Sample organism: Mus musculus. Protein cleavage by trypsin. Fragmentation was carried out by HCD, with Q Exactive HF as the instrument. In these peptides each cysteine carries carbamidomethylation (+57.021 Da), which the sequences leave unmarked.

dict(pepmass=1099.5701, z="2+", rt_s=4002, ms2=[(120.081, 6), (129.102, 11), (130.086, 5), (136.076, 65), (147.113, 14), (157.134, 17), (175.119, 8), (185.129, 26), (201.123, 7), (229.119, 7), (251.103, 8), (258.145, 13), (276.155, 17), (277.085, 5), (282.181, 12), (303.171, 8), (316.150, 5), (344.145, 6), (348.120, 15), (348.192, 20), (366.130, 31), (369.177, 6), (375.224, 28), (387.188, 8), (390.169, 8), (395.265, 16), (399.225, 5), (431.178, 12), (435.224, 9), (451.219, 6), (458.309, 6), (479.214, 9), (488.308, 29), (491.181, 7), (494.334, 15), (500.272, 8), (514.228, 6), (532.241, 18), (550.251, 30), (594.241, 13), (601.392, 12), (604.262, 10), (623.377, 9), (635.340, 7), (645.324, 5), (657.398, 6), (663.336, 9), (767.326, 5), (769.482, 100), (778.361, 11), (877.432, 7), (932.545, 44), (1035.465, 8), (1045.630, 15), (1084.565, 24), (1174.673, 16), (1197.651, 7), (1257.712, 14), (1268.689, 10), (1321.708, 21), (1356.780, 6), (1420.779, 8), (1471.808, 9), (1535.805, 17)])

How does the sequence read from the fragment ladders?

Precursor (2+) at m/z 1099.5701: neutral mass 2197.126 Da.

y ions, from the C-terminus, starting at water plus a proton (19.018):
y1 147.113: +128.095 = K
y2 276.155: +129.042 = E
y3 375.224: +99.069 = V
y4 488.308: +113.084 = L/I
y5 601.392: +113.084 = L/I
y7 769.482: +168.090 = possibly A + P (order not shown)
y8 932.545: +163.063 = Y
y9 1045.630: +113.085 = L/I
y10 1174.673: +129.043 = E
y11 1321.708: +147.035 = M(+15.99)
y12 1420.779: +99.071 = V
y13 1535.805: +115.026 = D
Subtract the last y ion from the whole peptide (MH+): 662.33 = unidentified residues

Reading the b ions from the N-terminus, with a proton (1.007) as the start:
b2 185.129: +184.122 = possibly A + L/I (order not shown)
b3 348.192: +163.063 = Y
b4 435.224: +87.032 = S
b5 550.251: +115.027 = D
b6 663.336: +113.085 = L/I
b7 778.361: +115.025 = D
b8 877.432: +99.071 = V

Partial sequence: [184.122]YSDLDVM[+15.9949]ELY[168.090]LLVEK. I and L are not distinguished.

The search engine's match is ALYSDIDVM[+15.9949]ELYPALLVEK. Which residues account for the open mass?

184.122: AL, 184.121 by calculation
168.090: PA, 168.090 by calculation
The whole peptide comes to 2197.123 Da, against 2197.126 measured.

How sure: 99%
Annotated peaks: 147.113 y1 | 276.155 y2 | 375.224 y3 | 488.308 y4 | 601.392 y5 | 769.482 y7 | 932.545 y8 | 1045.630 y9 | 1174.673 y10 | 1321.708 y11 | 1420.779 y12 | 1535.805 y13 | 185.129 b2 | 348.192 b3 | 435.224 b4 | 550.251 b5 | 663.336 b6 | 778.361 b7 | 877.432 b8 | 129.102 y1-18 | 130.086 y1-17 | 258.145 y2-18 | 1257.712 y11-64 | 1356.780 y12-64 | 1471.808 y13-64 | 532.241 b5-18 | 645.324 b6-18 | 157.134 a2 | 635.340 a6 | 201.123 int. DI-28 | 229.119 int. DI | 251.103 int. YS | 277.085 int. M[+15.9949]E | 282.181 int. PAL | 316.150 int. SDI | 344.145 int. DID | 348.120 int. YSD-18 | 366.130 int. YSD | 390.169 int. M[+15.9949]EL | 395.265 int. PALL | 431.178 int. SDID | 479.214 int. LYSD | 491.181 int. DVM[+15.9949]E | 494.334 int. PALLV | 623.377 int. PALLVE | 136.076 immonium Y